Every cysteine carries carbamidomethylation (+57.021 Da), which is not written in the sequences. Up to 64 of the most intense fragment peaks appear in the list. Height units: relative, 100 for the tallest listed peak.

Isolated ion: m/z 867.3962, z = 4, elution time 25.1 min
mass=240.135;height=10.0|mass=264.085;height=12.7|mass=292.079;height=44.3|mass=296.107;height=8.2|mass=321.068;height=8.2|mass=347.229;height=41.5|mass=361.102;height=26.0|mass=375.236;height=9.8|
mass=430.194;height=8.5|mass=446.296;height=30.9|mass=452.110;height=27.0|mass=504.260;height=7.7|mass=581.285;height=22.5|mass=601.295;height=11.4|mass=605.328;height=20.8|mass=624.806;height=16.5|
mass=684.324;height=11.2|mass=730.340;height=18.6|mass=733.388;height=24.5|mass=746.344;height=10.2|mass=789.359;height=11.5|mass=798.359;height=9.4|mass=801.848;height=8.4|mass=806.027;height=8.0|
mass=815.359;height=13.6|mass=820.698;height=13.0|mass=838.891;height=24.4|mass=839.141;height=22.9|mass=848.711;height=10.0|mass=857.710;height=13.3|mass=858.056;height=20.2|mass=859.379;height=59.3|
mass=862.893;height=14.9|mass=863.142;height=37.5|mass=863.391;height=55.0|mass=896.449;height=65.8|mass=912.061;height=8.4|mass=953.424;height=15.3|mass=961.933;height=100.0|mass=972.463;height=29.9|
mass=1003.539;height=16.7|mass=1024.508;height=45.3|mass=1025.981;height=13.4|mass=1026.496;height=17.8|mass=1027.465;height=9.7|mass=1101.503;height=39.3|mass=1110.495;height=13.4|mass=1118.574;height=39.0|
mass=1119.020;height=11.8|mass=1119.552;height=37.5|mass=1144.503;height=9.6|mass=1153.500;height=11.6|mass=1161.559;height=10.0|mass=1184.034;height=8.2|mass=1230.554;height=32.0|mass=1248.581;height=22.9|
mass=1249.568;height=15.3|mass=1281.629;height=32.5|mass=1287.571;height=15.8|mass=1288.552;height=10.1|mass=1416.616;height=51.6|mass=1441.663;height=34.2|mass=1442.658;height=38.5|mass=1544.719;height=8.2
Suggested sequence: DRDTLEEIEEGEKPTESMESHQYQTEVTR (very high, 99%)
Modified residues: none; Explained intensity: 60%; Cleavages seen: 19 of 28; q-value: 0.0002; Precursor neutral mass: 3465.556 Da; Order taken from the database: D1-D3, T4-L5, P14-T15, S17-E19, T25-E26, V27-R29
Annotation:
375.236 → y3
430.194 → b7(2+)
581.285 → y9(2+)
601.295 → b5
605.328 → y5
624.806 → y10(2+)
684.324 → y17(3+)
730.340 → b6
733.388 → y6
746.344 → y19(3+)
789.359 → y20(3+)
798.359 → y13(2+)
857.710 → b22(3+)
859.379 → b7
862.893 → y14(2+)
863.142 → prec-NH3(4+)
863.391 → b15-NH3(2+)
896.449 → y7
912.061 → b23(3+)
953.424 → y16-NH3(2+)
961.933 → y16(2+)
972.463 → b8
1024.508 → y8
1025.981 → y17(2+)
1027.465 → y26(3+)
1101.503 → b9
1110.495 → y19-NH3(2+)
1119.020 → y19(2+)
1144.503 → b20-H2O(2+)
1153.500 → b20(2+)
1161.559 → y9
1230.554 → b10
1248.581 → y10
1287.571 → b11
1416.616 → b12
1544.719 → b13
Another precursor seems to contribute: MCCYDDNTNIVLSK, 2+, precursor 866.87. Ions: b2 292.079, y3 347.229, y4 446.296, b3 452.110, y9 1003.539, y10 1118.574, y11 1281.629, y12 1441.663

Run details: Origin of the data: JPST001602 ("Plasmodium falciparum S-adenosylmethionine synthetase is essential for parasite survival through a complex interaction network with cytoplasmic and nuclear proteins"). Sample details: organism: Plasmodium falciparum; strain: NF54; extract: streptavidin pull-down of biotinylated proteins; method: nanoLC-MS/MS Orbitrap Exploris 480 DDA positive mode. Enzyme used for proteolysis: trypsin. Fragmentation: HCD.